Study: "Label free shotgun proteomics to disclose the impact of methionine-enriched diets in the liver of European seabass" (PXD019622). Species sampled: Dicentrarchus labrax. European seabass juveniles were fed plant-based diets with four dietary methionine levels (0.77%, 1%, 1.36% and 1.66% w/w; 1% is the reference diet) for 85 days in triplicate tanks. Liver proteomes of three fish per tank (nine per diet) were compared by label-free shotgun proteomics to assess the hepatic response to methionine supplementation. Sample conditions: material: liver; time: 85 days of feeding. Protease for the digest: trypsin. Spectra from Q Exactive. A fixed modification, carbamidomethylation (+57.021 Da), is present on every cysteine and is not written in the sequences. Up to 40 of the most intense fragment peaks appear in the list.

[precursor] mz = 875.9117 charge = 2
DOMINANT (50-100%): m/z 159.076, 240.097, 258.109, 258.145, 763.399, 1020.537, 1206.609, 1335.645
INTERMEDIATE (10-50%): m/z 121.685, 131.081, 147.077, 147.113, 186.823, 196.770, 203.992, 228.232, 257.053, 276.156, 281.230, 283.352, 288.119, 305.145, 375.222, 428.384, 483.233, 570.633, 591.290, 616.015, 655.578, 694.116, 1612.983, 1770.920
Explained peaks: 147.113: y1 +K, 276.156: y2 +E, 375.222: y3 +V, 763.399: y7, 1020.537: y10 +GTV, 1206.609: y12 +GE, 1335.645: y13 +E, 159.076: b2 +SA, 288.119: b3 +E, 258.145: y2-18, 131.081: a2, 240.097: int. EQ-18, 258.109: int. EQ
Likeliest peptide: SAEQEGEGTVSAMVVEK
Certainty: 0.99
Precursor mass error: -0.1 ppm; Intensity explained: 55%; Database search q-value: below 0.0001; From protein: Signal transducer and activator of transcription (stat1a, A0A8C4GH99); Residues: 121-137; Measured neutral mass: 1749.809 Da; Order taken from the database: S1-A2, G6-E7, G8-V10, S11-V14